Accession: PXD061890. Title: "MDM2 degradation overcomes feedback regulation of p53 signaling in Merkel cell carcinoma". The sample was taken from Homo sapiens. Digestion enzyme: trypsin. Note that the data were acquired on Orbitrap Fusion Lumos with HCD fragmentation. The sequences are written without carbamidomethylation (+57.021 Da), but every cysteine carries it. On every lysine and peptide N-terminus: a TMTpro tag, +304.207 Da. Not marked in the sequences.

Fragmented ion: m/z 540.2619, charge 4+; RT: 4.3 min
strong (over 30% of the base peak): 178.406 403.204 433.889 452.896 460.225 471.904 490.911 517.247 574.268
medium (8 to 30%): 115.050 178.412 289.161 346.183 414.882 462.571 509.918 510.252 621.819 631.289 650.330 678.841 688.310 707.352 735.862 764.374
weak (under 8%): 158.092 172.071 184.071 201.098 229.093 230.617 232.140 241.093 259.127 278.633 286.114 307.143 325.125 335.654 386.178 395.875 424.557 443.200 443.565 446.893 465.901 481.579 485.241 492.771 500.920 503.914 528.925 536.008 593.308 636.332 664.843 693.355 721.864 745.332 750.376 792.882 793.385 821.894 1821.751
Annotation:
y(2)+: 232.140
y(3)+: 289.161
y(4)+: 346.183
y(5)+: 403.204
y(6)+: 460.225
y(6)++: 230.617
y(7)+: 517.247
y(7)++: 259.127
y(8)+: 574.268
y(9)+: 631.289
y(10)+: 688.310
y(11)+: 745.332
b(6)++: 492.771
b(9)++: 593.308
b(9)+++: 395.875
b(10)++: 621.819
b(10)+++: 414.882
b(11)++: 650.330
b(11)+++: 433.889
b(12)++: 678.841
b(12)+++: 452.896
b(13)++: 707.352
b(13)+++: 471.904
b(14)++: 735.862
b(14)+++: 490.911
b(15)++: 764.374
b(15)+++: 509.918
b(16)++: 792.882
b(16)+++: 528.925
y(1)-NH3+: 158.092
y(5)-NH3+: 386.178
y(6)-NH3+: 443.200
parent-NH3++++: 536.008
GG internal: 115.050
GGG internal: 172.071
GGGG internal: 229.093
b(15)+++ iso1: 510.252
b(16)++ iso1: 793.385
Peptide: MGRPTHSGGGGGGGGGGGGGGGGR, probability 0.99
Modified residues: only the fixed ones
Theoretical neutral mass: 2157.0167 Da
Cleavages seen: 15 of 23
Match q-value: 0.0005
Protein: Transformer-2 protein homolog alpha (TRA2A, Q13595)
Residues: 209-232
Organism: Homo sapiens
Precursor neutral mass: 2157.018 Da
Specificity: one end was not made by the enzyme